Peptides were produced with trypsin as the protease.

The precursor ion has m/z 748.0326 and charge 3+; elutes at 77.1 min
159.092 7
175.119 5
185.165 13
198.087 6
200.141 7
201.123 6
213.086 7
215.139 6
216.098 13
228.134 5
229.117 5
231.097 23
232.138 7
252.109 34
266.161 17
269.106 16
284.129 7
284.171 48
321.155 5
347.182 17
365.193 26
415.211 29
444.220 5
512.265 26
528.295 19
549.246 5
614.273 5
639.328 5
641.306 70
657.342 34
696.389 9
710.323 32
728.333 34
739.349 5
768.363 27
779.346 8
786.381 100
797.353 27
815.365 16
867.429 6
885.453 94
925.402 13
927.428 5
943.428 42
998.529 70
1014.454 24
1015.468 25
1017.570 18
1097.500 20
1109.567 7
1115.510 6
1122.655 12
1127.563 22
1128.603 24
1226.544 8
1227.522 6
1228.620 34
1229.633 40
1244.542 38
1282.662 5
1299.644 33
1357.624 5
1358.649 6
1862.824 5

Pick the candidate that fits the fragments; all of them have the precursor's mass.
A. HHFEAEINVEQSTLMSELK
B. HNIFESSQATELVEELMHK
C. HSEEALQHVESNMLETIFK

The peptide is HNIFESSQATELVEELMHK (B). Count of matched b and y ions: 1 for A, 22 for B and 0 for C.

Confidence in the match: 0.99
Marked peaks: 786.381: y6, 885.453: y7, 641.306: b5, 998.529: y8, 284.171: y2, 943.428: b8, 1229.633: y10 M+1, 1244.542: b11, 728.333: b6, 1228.620: y10, 657.342: y5, 252.109: b2, 1299.644: y11, 710.323: b6-H2O, 415.211: y3, 797.353: b7-H2O, 768.363: y6-H2O, 512.265: b4, 365.193: b3, 1014.454: b9, 231.097: internal TE, 1127.563: y9, 1097.500: b10-H2O, 528.295: y4, 266.161: y2-H2O, 347.182: b3-H2O, 269.106: internal MH, 815.365: b7, 216.098: internal SQ, 925.402: b8-H2O, 1226.544: b11-H2O, 200.141: internal NI-CO, 213.086: internal TE-H2O, 1109.567: y9-H2O, 1115.510: b10, 1227.522: b11-NH3, 867.429: y7-H2O, 201.123: internal VE-CO, 198.087: internal SQ-H2O, 321.155: b5^2, 549.246: b10-H2O^2, 1357.624: b12, 228.134: internal NI, 614.273: b11-NH3^2, 229.117: internal VE, 639.328: y5-H2O